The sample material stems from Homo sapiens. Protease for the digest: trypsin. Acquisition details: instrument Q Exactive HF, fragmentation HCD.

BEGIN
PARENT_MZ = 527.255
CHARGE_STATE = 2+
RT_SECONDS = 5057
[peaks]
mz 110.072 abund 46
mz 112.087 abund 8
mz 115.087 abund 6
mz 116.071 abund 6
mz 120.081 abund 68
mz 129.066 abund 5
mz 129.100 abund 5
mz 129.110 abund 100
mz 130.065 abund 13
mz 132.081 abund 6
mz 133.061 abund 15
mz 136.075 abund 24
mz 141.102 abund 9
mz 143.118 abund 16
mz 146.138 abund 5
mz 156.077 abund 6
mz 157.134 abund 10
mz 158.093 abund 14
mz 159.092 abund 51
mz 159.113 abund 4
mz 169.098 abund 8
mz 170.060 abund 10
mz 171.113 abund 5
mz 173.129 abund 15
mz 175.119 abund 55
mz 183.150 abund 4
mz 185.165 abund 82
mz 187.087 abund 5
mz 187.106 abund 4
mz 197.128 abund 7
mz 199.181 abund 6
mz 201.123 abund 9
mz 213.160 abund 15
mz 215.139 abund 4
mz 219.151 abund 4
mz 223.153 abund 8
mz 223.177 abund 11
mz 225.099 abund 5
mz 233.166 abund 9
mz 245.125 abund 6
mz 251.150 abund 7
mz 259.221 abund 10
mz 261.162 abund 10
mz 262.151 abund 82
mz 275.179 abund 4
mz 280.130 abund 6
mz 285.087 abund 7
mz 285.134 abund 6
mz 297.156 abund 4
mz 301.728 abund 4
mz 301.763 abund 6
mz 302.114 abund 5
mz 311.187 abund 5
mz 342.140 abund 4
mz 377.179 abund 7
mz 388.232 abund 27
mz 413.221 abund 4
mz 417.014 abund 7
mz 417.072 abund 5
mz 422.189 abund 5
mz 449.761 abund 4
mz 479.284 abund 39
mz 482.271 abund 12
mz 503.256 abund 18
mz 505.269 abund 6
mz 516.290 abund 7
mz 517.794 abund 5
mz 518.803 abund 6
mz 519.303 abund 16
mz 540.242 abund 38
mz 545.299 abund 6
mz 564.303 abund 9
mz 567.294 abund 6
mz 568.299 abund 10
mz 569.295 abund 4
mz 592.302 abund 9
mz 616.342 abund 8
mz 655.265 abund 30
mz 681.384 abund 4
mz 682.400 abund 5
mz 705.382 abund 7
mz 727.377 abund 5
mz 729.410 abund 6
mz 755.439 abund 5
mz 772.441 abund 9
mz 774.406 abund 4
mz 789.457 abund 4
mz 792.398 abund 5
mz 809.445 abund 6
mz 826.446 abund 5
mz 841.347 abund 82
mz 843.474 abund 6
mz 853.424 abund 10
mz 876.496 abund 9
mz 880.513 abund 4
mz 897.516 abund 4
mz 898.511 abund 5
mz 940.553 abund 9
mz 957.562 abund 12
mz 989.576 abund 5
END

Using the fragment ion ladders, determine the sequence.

The neutral mass of the precursor (m/z 527.255, 2+) is 1052.495 Da.

Start at 19.018 (water plus a proton) and follow the y series from the C-terminus:
y1 175.119: +156.101 = R
y2 262.151: +87.032 = S
y3 377.179: +115.028 = D
y4 540.242: +163.063 = Y
y5 655.265: +115.023 = D
y6 841.347: +186.082 = W
Step from the final y ion to the whole peptide (MH+): 212.16 = a gap that fits L/I + V (order open)

Partial sequence: [212.16 Da]WDYDSR.

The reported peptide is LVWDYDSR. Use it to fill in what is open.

LV accounts for the 212.16 gap (calc. 212.152).
Its calculated mass is 1052.493 Da, and the precursor gives 1052.495.

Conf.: high
Interpreted peaks: 112.087 -> imm. R-NH3, 136.075 -> imm. Y, 158.093 -> y1-NH3+, 159.092 -> imm. W, 175.119 -> y1+, 185.165 -> a2+, 213.160 -> b2+, 245.125 -> y2-NH3+, 262.151 -> y2+, 377.179 -> y3+, 540.242 -> y4+, 655.265 -> y5+, 841.347 -> y6+